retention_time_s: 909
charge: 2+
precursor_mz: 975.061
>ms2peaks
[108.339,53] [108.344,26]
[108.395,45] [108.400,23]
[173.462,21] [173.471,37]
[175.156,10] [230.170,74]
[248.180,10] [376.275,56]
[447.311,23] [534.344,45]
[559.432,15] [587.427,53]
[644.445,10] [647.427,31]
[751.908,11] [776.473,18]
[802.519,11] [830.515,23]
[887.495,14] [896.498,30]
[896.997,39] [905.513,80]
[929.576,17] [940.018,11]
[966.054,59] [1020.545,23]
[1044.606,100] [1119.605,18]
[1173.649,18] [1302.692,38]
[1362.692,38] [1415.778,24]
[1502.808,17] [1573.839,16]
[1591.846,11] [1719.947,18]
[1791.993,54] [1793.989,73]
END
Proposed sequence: (tmt)-K(tmt)GGEVDEELSAK(tmt) [very strong]
Formula: C76[13C]12H148N17[15N]3O28
Intensity explained: 64%
Bonds covered: 10 of 11
Source protein: Uncharacterized protein (CTHT_0017340, G0S2I4)
Location: 60-71
Species: Chaetomium thermophilum
Residues whose order the peaks leave open: G3-E4
Fragment ions:
  376.275 y1
  447.311 y2
  534.344 y3
  647.427 y4
  776.473 y5
  905.513 y6
  1020.545 y7
  1119.605 y8
  1362.692 y11
  587.427 b1
  644.445 b2
  830.515 b4
  929.576 b5
  1044.606 b6
  1173.649 b7
  1302.692 b8
  1415.778 b9
  1502.808 b10
  751.908 b10 2+
  1573.839 b11
  887.495 y6-H2O
  559.432 a1
  802.519 a4
  966.054 parent-H2O 2+
  230.170 tag ion

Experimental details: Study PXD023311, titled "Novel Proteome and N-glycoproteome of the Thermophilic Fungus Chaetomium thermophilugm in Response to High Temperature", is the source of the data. Sample: Thermochaetoides thermophila. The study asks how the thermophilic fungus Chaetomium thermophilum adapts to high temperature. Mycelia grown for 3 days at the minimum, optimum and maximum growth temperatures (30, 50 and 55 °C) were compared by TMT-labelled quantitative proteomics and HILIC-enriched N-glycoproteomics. Recorded for this sample: strain: CGMCC 3.17990; material: mycelium; medium: CCM medium; time: 3 days growth; temperature: 30, 50 and 55 °C mixed in one TMT set; fraction: 6. The proteins had been digested by trypsin. These are HCD spectra acquired on Q Exactive Plus.